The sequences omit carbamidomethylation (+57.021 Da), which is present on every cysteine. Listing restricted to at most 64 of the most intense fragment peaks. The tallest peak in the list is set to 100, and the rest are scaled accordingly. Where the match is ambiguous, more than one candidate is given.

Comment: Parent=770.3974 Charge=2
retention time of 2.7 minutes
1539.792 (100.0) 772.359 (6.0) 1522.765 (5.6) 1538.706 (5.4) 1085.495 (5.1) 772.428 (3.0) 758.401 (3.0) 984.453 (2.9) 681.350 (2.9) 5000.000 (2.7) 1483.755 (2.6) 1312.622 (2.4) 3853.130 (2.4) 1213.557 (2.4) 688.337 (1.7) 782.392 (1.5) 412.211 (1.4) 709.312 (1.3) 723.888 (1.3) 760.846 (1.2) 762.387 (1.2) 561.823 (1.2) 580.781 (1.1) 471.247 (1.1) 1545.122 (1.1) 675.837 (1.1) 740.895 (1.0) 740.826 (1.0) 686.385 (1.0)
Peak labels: 681.350 y7+ | 688.337 b14-H2O++ | 758.401 b7+ | 782.392 y8+ | 984.453 y10+ | 1085.495 y11+ | 1213.557 y12+ | 1312.622 y13+ | 1539.792 parent+
Ranking:
- KVVQTSDTGSSTTTK 90%
Molecular formula: C62H110N18O27; Matched intensity: 74%; Cleavages seen: 6 of 14; Precursor neutral mass: 1538.780 Da

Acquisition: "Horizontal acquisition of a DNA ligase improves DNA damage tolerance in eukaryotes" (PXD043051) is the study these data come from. The sample comes from Adineta vaga. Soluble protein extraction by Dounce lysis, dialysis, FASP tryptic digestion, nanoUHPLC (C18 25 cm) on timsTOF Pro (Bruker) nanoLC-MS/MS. Enzyme: trypsin. Tandem mass spectra were obtained on timsTOF Pro.